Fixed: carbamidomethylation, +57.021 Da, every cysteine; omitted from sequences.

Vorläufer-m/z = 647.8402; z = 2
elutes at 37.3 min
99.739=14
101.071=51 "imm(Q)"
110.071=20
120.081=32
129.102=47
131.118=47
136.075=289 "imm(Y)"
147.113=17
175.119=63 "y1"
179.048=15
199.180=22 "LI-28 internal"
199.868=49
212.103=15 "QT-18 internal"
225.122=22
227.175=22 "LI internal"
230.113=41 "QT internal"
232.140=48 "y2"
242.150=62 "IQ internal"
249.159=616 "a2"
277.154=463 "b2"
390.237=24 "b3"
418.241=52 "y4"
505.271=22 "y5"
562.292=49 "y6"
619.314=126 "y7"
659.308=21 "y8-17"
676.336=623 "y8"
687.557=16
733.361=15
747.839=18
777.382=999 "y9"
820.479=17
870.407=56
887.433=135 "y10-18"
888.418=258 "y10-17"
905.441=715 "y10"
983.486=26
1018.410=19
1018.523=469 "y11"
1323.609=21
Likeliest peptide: YLIQTGGGSSVGR
Est. probability: 0.99
Modified residues: none | Share of listed intensity explained: 92% | Neutral mass: 1293.666 Da | Order not shown by the fragments: Y1-L2, S10-V11

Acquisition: The sample under study is from Schistosoma mansoni. Conditions of this sample: material: esophageal fragment of adult worm; time: adult, 45 days after mouse infection. The protease here was trypsin. The instrument in this experiment was Q Exactive HF.